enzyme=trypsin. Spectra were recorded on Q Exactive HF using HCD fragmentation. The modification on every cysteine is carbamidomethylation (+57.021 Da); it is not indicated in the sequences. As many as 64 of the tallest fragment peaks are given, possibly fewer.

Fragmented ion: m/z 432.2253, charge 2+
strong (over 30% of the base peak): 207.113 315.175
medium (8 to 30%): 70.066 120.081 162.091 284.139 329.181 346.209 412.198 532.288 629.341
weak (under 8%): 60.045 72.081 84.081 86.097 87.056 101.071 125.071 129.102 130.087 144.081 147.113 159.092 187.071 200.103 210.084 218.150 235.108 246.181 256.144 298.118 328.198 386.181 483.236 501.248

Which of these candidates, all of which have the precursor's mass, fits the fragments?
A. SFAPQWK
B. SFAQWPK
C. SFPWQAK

C (SFPWQAK). How many b and y ions does each candidate match? 4 for A, 4 for B and 7 for C.

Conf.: 0.99
Fragment assignments: 207.113 a2, 315.175 y5 2+, 70.066 imm(P), 629.341 y5, 120.081 imm(F), 412.198 PWQ internal, 532.288 y4, 284.139 PW internal, 346.209 y3, 329.181 y3-NH3, 328.198 y3-H2O, 256.144 PW-CO internal, 129.102 y1-H2O, 235.108 b2, 147.113 y1, 483.236 PWQA internal, 84.081 imm(K-NH3), 218.150 y2, 130.087 y1-NH3, 159.092 imm(W), 60.045 a1, 386.181 WQA internal, 101.071 imm(Q), 200.103 QA internal